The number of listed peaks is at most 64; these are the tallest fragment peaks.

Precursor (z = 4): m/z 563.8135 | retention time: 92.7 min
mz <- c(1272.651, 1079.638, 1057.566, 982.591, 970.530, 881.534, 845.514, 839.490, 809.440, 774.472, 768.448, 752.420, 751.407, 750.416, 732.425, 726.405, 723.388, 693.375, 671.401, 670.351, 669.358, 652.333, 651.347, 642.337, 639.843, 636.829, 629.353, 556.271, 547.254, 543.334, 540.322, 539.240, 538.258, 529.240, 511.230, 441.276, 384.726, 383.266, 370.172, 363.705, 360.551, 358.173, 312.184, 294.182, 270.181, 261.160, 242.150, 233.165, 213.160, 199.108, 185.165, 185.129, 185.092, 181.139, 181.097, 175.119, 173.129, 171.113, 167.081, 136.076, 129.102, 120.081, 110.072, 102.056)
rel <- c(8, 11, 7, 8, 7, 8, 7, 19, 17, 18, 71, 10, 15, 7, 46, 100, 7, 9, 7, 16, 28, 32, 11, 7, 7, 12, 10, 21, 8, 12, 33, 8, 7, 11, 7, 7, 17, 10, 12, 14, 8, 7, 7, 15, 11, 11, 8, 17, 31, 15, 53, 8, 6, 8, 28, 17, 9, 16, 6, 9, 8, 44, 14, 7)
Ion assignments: 175.119 -> y1 +R; 629.353 -> y5; 726.405 -> y6 +P; 363.705 -> y6^2; 839.490 -> y7 +L; 970.530 -> y8 +M; 1057.566 -> y9 +S; 1272.651 -> y12 +GGT; 636.829 -> y12^2; 693.375 -> y13^2 +I; 242.150 -> b2 +QL; 556.271 -> b5 +AEN; 669.358 -> b6 +L; 538.258 -> b5-H2O; 539.240 -> b5-NH3; 651.347 -> b6-H2O; 652.333 -> b6-NH3; 750.416 -> b7-H2O; 751.407 -> b7-NH3; 270.181 -> internal VIG; 102.056 -> E immonium; 110.072 -> H immonium; 120.081 -> F immonium
Candidate peptides:
1. QLAENLVVIGGTSMLPGFLHR (99%)
Mods: none
Molecular formula: C101H166N28O28S
Share of listed intensity explained: 40%
Bond coverage: 11 of 20
Protein match: Actin-related protein 10 (ACTR10, Q9NZ32)
Residues: 298-318
Species: Homo sapiens
Precursor neutral mass: 2251.225 Da
Residues the ladder does not order: Q1-L2, A3-N5, G10-T12, G17-H20

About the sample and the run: The analysed material came from Homo sapiens. Sample details: extract: whole proteome; method: triplex SILAC (light/medium/heavy), basic reversed-phase fractionation, Q Exactive; silac mix: light DMSO, medium lenalidomide 1 uM, heavy lenalidomide 10 uM; fraction: 08. Cleaved with trypsin. Fragmentation = HCD.